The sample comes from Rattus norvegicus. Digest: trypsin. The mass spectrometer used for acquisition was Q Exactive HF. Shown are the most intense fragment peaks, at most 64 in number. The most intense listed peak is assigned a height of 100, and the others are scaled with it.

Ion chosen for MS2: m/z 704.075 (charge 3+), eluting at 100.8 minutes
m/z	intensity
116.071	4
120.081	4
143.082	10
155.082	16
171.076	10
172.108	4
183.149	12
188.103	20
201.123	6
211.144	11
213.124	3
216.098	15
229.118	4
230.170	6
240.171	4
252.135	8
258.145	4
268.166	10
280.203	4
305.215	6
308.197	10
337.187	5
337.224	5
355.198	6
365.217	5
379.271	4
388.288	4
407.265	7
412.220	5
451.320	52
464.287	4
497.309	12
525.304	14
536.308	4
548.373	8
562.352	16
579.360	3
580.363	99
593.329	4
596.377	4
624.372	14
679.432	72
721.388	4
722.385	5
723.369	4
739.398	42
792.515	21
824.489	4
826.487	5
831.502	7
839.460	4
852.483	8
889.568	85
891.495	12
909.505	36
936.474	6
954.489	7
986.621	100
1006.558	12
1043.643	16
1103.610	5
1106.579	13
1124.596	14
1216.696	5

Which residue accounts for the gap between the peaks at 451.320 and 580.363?
The separation is 129.043, consistent with glutamate (E) at residue mass 129.043.

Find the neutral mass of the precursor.
Mass (neutral) 2109.203 Da, computed as (m/z − 1.00728) × 3.

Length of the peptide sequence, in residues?
Number of residues: 18.

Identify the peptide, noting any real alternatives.
NTPGLSGLVDLGPPLVEK(tmtpro)
Match probability: 99%

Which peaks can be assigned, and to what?
155.082: PG internal
183.149: PL-CO internal
188.103: a2
201.123: LS internal
211.144: PL internal
216.098: b2
229.118: DL internal
252.135: GPP internal
258.145: GLS internal
268.166: PGL internal
305.215: cleaved tag
308.197: PPL internal
355.198: PGLS internal
365.217: LGPP internal
407.265: PPLV internal
412.220: PGLSG internal
451.320: y1
525.304: PGLSGL internal
536.308: PPLVE internal
562.352: y2-H2O
580.363: y2
679.432: y3
722.385: b8-H2O
723.369: b8-NH3
792.515: y4
839.460: b9
889.568: y5
936.474: b10-H2O
954.489: b10
986.621: y6
1043.643: y7
1106.579: b12-H2O
1124.596: b12